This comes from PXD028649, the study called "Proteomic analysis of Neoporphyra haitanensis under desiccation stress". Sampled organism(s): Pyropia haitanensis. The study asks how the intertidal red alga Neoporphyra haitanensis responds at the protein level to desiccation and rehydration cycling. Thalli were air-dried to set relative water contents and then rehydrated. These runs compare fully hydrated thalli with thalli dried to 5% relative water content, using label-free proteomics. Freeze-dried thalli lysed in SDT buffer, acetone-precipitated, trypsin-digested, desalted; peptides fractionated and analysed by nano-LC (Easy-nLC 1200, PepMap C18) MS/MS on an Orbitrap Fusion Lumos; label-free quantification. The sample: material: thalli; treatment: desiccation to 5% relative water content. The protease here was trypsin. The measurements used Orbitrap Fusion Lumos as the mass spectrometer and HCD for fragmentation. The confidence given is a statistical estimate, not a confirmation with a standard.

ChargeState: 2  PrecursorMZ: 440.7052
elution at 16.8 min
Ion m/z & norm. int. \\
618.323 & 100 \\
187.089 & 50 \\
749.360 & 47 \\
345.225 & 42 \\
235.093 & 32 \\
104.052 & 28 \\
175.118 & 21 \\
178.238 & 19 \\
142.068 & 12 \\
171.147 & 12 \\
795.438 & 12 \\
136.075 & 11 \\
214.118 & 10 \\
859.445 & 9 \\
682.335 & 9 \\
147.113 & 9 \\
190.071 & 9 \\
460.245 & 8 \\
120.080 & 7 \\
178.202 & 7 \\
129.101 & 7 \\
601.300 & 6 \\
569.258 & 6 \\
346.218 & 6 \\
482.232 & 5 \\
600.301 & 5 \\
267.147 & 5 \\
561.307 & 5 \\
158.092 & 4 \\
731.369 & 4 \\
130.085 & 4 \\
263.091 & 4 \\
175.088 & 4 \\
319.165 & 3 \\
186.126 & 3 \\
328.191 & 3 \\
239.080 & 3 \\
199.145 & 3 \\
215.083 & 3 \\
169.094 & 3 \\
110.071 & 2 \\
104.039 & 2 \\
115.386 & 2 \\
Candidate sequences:
#1 MMGTDGLR [near certain]
Modifications: none | Formula: C34H61N11O12S2 | Theoretical neutral mass: 879.3943 Da | Error: +1.8 ppm | Order taken from the database: G6-L7
Identified fragments: y1 175.118 | y3 345.225 | y4 460.245 | y5 561.307 | y6 618.323 | y7 749.360 | b2 263.091 | y1-NH3 158.092 | y6-H2O 600.301 | y6-NH3 601.300 | a2 235.093 | Imm-M 104.052